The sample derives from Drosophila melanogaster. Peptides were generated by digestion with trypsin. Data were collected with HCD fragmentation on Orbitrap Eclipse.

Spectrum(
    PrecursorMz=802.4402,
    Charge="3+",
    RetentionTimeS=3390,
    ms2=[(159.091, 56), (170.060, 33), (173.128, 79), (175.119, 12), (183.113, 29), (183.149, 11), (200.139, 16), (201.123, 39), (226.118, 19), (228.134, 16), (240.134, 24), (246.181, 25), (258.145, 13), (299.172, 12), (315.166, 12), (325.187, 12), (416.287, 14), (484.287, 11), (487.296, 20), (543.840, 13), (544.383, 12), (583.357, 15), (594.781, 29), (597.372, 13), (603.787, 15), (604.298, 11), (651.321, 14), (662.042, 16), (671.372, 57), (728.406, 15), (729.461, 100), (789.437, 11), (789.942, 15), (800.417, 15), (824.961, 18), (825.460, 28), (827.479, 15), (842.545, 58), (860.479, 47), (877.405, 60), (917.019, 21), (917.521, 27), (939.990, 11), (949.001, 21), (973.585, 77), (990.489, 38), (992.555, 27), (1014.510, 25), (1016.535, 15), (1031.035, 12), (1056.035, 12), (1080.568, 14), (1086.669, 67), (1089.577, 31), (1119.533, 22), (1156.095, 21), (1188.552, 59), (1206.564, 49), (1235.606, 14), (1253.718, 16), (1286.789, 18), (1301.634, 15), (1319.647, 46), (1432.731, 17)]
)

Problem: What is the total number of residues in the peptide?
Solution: Its length is 22 residues.

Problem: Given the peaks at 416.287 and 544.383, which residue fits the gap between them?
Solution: Here the gap is 128.096, a match for lysine (K) with its residue mass of 128.095.

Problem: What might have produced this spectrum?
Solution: KVFNDSGEIESIIMLGQKAVVK (firm, 99%)

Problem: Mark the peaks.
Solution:
* 729.46 = y7
* 173.13 = y3^2
* 973.59 = y9
* 1086.67 = y10
* 877.41 = b8
* 1188.55 = b11-H2O
* 842.55 = y8
* 1206.56 = b11
* 1319.65 = b12
* 201.12 = internal SI
* 990.49 = b9
* 1089.58 = y20^2
* 594.78 = b11-H2O^2
* 183.11 = internal SI-H2O
* 246.18 = y2
* 1119.53 = b10
* 487.30 = y9^2
* 1286.79 = y12
* 1432.73 = b13
* 200.14 = internal KA
* 603.79 = b11^2
* 1301.63 = b12-H2O
* 416.29 = y4
* 1080.57 = b20^2
* 651.32 = b12-H2O^2
* 543.84 = y10^2
* 299.17 = internal LGQ
* 544.38 = y5
* 1031.04 = b19^2